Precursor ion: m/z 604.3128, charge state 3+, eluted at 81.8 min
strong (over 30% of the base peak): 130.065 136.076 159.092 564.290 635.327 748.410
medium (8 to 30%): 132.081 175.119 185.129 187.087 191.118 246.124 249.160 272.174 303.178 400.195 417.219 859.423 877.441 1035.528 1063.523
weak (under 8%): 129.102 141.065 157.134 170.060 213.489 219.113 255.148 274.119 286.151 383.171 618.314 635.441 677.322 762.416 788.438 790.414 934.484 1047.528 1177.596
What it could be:
* YLDREISWLAFNQR: tentative
* YLDRELSWLAFNQR: tentative
Leucine and isoleucine cannot be told apart here.
Measured neutral mass: 1809.917 Da
Peak identities, taking the likeliest candidate: immonium Y 136.076; int(LA-CO) 157.134; immonium W 159.092; y1 175.119; int(LA) 185.129; int(AF-CO) 191.118; int(AF) 219.113; int(SW-CO) 246.124; a2 249.160; int(SW) 274.119; y2-NH3 286.151; y2 303.178; y3-NH3 400.195; y3 417.219; y4 564.290; y5 635.327; b5 677.322; y6 748.410; a6 762.416; b6 790.414; b7-H2O 859.423; b7 877.441; y7 934.484; a8 1035.528; b8 1063.523

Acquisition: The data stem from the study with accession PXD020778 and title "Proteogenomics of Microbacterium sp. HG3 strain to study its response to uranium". In terms of species, the sample is from Microbacterium sp. Protease used: trypsin. The instrument was Q Exactive HF.